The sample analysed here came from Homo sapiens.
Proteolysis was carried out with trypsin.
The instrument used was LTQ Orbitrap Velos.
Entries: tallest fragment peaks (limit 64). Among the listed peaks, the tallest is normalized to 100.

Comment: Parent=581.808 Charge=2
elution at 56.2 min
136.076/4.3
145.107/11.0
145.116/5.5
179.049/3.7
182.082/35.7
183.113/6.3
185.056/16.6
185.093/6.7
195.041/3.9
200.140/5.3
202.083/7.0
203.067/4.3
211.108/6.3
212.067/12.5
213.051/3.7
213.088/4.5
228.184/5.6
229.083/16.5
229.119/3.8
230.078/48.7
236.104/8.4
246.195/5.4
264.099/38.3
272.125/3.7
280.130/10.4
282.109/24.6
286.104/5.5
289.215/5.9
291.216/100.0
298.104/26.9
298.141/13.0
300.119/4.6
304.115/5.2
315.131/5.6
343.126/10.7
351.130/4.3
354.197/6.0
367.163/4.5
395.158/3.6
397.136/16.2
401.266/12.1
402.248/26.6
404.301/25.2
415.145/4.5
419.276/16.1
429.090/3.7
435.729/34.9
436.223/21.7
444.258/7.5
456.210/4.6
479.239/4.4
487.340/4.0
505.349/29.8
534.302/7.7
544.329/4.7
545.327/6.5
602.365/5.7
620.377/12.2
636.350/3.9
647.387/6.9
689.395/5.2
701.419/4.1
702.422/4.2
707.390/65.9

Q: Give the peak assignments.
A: b2 (229.083), internal SDT-H2O (286.104), y1 (291.216), internal SDT (304.115), a3 (315.131), b3 (343.126), y2 (404.301), b4 (456.210), y3-H2O (487.340), y3 (505.349), y4-H2O (602.365), y4 (620.377), y5-H2O (689.395)

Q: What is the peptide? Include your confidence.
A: {"(ac)-ADNLSDTLK(itraq4)": 0.99}